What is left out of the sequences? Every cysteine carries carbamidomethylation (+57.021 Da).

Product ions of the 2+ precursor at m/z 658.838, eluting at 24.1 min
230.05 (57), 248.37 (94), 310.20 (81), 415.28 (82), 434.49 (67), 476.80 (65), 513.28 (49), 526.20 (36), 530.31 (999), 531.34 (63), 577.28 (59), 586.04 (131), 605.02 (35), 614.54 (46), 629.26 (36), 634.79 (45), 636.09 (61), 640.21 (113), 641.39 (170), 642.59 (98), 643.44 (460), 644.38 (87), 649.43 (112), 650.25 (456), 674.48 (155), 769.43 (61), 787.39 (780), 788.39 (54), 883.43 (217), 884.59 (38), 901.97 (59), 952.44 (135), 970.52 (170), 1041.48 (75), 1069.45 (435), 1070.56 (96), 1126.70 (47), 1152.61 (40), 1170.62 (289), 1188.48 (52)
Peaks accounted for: 248.37 y2 | 434.49 y4 | 577.28 y5 | 674.48 y6 | 787.39 y7 | 415.28 b3 | 530.31 b4 | 643.44 b5 | 883.43 b7 | 970.52 b8 | 1069.45 b9 | 1170.62 b10 | 586.04 b10²⁺ | 769.43 y7-H2O | 513.28 b4-NH3 | 952.44 b8-H2O | 1152.61 b10-H2O | 650.25 p-H2O²⁺ | 531.34 b4 13C | 644.38 b5 13C | 788.39 y7 13C | 1070.56 b9 13C
Best candidate: REEDLPE[Methyl]SVTK
ID confidence: 90%
Chemical formula: C55H93N15O22
Matched intensity: 80%
Neutral mass: 1315.661 Da

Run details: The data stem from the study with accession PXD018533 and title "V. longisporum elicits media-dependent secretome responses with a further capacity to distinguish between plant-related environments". Sample origin: Verticillium longisporum. Proteolysis: trypsin. Run on LTQ Orbitrap Velos, fragmented with CID. Expect fragment mass errors of up to 0.5 m/z.